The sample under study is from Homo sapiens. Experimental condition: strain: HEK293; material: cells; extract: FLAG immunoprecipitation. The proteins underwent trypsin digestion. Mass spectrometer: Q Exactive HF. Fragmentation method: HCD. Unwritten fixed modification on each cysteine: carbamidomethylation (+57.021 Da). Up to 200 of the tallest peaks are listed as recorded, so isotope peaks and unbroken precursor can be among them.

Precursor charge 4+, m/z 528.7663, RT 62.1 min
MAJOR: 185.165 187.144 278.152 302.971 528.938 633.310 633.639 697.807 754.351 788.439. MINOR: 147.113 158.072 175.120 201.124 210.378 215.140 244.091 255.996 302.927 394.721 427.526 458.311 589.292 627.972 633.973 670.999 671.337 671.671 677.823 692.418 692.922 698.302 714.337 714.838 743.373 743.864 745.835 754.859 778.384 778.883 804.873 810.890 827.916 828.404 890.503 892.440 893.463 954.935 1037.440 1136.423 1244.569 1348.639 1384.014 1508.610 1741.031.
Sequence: TLNEVKNYERDMDIIMK
P(correct): 0.99
PTMs: none
Calculated monoisotopic mass: 2111.0391 Da
Matched intensity: 44%
Taxon: Homo sapiens
Neutral mass: 2111.036 Da
Stretches of unproven order: N7-D13
Fragment ions:
ion	m/z
y1	147.113
a2	187.144
b2	215.140
y2	278.152
y15(3+)	633.310
y15(3+) M+1	633.639
y15(3+) M+2	633.973
y16(3+)	670.999
y16(3+) M+1	671.337
y16(3+) M+2	671.671
y11(2+)	714.337
y11(2+) M+1	714.838
y12(2+)	778.384
y12(2+) M+1	778.883
b13(2+)	804.873
y13(2+)	827.916
y14(2+)	892.440